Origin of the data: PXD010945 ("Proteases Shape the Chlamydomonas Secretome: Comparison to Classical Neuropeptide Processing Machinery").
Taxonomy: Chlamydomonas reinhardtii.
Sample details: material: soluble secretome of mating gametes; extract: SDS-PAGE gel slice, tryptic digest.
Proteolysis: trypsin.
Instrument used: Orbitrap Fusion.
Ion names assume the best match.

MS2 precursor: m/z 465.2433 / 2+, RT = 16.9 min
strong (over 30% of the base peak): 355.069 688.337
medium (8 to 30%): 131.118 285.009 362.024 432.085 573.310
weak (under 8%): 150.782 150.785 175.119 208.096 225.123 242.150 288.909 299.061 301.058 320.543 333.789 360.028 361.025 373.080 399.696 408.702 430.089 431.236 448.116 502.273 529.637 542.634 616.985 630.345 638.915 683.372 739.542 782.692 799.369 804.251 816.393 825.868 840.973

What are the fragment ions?
175.119 [y1]; 431.236 [y4]; 502.273 [y5]; 573.310 [y6]; 688.337 [y7]; 816.393 [y8]; 408.702 [y8^2]; 242.150 [b2]; 799.369 [y8-NH3]; 399.696 [y8-H2O^2]; 225.123 [b2-NH3]

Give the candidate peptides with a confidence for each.
LQDAANAAR - 99%

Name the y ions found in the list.
y1, y4, y5, y6, y7 and y8.

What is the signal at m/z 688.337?
The ion observed at m/z 688.337 is y7. It represents the last 7 residues (DAANAAR), charge 1+.

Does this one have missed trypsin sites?
None.